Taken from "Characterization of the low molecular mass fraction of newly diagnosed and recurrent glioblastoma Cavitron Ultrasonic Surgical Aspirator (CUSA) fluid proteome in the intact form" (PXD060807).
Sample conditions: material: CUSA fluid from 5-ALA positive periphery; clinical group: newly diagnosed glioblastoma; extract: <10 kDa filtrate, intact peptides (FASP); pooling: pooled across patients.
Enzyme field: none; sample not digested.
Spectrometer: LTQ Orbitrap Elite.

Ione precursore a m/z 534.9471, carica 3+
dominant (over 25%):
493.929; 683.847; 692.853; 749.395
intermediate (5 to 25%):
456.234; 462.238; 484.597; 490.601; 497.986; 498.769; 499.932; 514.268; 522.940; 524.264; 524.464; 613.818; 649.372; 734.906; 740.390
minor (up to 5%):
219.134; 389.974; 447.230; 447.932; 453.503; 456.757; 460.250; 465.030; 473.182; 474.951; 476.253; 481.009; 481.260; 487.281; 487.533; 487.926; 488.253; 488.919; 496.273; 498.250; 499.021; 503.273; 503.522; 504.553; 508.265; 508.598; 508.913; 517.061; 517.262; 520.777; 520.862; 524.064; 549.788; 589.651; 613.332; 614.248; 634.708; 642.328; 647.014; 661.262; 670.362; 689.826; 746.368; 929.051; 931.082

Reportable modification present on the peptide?
The answer is no.

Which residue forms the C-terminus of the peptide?
The residue is serine (S).

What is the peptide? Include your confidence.
SAHKGFKGVDAQGTLS
Match confidence: 0.99
Other candidates: -

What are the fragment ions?
ion	m/z
y2	219.134
b9^2	456.757
b10^2	514.268
b11^2	549.788
b12^2	613.818
b13^2	642.328
b14-H2O^2	683.847
b14^2	692.853
b15-H2O^2	740.390
b15^2	749.395

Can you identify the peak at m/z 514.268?
m/z 514.268 represents b10^2, namely the first 10 residues (SAHKGFKGVD), charge 2+.

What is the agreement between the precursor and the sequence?
The theoretical m/z is 534.9460, which gives an error of +2.1 ppm.